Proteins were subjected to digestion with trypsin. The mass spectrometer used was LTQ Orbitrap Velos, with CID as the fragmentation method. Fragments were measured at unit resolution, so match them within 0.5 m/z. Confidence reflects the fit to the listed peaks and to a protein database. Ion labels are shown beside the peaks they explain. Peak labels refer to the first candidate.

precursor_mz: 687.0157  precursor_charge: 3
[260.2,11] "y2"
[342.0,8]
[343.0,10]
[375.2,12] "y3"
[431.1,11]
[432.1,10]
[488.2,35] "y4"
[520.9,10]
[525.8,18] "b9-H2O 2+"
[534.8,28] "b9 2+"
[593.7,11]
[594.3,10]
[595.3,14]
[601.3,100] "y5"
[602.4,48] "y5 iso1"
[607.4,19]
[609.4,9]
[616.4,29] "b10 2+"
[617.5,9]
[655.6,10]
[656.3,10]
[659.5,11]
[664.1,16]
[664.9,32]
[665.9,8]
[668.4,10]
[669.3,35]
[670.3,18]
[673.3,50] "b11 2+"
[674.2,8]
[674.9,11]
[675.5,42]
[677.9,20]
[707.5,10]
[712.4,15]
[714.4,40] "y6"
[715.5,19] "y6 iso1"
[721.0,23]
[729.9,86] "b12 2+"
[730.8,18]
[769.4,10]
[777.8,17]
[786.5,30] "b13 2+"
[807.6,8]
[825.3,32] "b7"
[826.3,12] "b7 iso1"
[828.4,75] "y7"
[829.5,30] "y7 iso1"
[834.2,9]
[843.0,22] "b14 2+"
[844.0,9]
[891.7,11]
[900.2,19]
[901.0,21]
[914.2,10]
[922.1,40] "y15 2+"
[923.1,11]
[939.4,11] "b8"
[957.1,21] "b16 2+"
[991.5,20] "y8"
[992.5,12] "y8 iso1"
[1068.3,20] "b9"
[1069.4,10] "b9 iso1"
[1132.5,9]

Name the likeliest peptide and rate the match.
TDTEHQINEYNILLDIK, 99%